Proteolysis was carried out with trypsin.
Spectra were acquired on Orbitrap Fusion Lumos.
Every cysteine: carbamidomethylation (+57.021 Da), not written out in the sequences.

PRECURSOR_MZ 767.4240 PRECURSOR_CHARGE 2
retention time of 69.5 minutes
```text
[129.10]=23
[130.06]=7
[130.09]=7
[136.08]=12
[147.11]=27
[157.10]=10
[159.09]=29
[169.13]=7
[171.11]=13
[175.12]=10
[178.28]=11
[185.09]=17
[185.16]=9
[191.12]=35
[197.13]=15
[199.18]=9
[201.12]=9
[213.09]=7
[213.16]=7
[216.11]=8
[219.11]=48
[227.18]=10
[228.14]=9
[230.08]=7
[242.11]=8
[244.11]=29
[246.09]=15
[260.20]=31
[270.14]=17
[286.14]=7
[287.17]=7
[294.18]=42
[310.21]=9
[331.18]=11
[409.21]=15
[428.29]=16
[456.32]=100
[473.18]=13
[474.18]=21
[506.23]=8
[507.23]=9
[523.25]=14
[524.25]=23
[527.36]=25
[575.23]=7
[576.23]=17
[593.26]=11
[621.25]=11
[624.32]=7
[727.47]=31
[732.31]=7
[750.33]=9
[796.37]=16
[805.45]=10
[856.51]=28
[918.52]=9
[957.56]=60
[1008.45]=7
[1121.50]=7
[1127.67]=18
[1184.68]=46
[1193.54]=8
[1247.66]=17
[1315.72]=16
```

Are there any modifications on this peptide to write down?
Nope.

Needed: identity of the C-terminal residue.
The residue is lysine (K).

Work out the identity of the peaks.
* 456.32 = y4+
* 957.56 = y9+
* 219.11 = b2+
* 1184.68 = y12+
* 191.12 = a2+
* 260.20 = y2+
* 727.47 = y7+
* 856.51 = y8+
* 147.11 = y1+
* 527.36 = y5+
* 129.10 = y1-H2O+
* 1127.67 = y11+
* 1315.72 = y13+
* 246.09 = int(MGG)
* 197.13 = int(PV)
* 171.11 = int(GL)
* 185.16 = int(VL-CO)
* 310.21 = int(PVL)
* 228.14 = int(GGL)
* 201.12 = int(SL)
* 169.13 = int(PV-CO)
* 213.16 = int(VL)
* 130.09 = y1-NH3+

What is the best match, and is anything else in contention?
FAMGGLTESLAPVLK (confidence 0.99)

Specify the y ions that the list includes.
y1, y2, y4, y5, y7, y8, y9, y11, y12 and y13.

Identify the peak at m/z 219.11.
Peak at m/z 219.11, assigned b2+: the first 2 residues (FA), charge 1+.

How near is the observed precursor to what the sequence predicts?
That is an error of +4.0 ppm, since the calculated m/z is 767.4209.

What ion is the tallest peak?
mz=456.32; ion=y4+; description=the last 4 residues (PVLK), charge 1+